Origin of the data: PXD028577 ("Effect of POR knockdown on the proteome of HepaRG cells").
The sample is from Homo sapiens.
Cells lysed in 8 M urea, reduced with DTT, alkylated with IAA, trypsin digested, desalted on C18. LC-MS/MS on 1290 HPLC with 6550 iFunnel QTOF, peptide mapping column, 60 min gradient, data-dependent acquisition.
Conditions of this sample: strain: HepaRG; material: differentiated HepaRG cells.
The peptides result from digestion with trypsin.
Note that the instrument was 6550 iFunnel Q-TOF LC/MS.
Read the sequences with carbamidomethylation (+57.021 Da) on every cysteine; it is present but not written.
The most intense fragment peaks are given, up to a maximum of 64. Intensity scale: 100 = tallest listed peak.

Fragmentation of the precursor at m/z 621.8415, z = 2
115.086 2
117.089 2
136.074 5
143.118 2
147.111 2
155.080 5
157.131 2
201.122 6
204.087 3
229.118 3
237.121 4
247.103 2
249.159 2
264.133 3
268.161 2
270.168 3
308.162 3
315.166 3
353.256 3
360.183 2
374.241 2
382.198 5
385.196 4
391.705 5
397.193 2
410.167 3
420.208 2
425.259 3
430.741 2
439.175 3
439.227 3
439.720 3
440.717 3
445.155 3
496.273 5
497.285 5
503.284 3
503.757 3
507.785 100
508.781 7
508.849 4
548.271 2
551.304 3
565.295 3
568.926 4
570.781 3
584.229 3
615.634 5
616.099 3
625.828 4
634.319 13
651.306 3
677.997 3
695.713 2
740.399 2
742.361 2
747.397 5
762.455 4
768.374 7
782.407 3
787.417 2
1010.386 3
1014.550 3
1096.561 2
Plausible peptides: {"LDPGLIMEQVK": 0.99}
PTMs: none
Molecular formula: C55H95N13O17S
Monoisotopic mass: 1241.6690 Da
Error: -0.4 ppm
Matched intensity: 51%
Backbone bonds with an ion: 8 of 10
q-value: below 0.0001
Protein match: Mitochondrial import inner membrane translocase subunit Tim13 (TIMM13, Q9Y5L4)
Protein positions: 17-27
Taxon: Homo sapiens
Observed mass: 1241.668 Da
Residues the ladder does not order: P3-G4, Q9-V10
Identified fragments: y1 at 147.111; y3 at 374.241; y4 at 503.284; y5 at 634.319; y6 at 747.397; y7++ at 430.741; y9 at 1014.550; y9++ at 507.785; y10++ at 565.295; b2 at 229.118; b5 at 496.273; b7 at 740.399; b10 at 1096.561; b3-H2O at 308.162; a2 at 201.122; internal PG at 155.080